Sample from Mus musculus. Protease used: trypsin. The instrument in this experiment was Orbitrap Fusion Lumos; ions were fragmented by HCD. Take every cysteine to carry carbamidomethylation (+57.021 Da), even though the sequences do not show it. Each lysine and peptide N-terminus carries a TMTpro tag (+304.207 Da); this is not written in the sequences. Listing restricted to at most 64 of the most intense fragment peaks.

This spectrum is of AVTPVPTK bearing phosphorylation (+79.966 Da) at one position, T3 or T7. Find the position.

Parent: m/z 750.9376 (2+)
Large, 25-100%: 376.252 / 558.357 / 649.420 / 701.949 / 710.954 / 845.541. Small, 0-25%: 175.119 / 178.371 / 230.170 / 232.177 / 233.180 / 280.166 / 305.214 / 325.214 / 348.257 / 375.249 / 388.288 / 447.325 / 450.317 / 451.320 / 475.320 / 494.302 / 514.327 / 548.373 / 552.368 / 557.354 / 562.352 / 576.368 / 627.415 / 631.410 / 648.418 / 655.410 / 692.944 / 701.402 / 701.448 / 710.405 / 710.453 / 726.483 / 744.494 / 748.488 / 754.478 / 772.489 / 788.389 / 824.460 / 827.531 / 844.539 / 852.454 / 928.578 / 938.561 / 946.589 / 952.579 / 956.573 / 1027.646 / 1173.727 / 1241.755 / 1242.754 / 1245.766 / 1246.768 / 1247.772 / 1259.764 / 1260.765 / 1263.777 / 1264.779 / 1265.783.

When tested against y3 at 649.420, y5 at 845.541 and b5 at 852.454, the placement at T3 holds and the placement at T7 does not. AVT[Phospho]PVPTK, modified at T3.

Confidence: near certain
Assigned peaks: 305.214 is whole tag, 348.257 is a1, 376.252 is b1, 447.325 is a2, 451.320 is y1, 475.320 is b2, 514.327 is y7-H3PO4^2+, 552.368 is y2, 558.357 is b3-H3PO4, 631.410 is y3-H2O, 649.420 is y3, 655.410 is b4-H3PO4, 701.949 is precursor-H3PO4^2+, 748.488 is y4, 754.478 is b5-H3PO4, 824.460 is a5, 827.531 is y5-H2O, 845.541 is y5, 852.454 is b5, 928.578 is y6-H3PO4, 952.579 is b7-H3PO4, 1027.646 is y7-H3PO4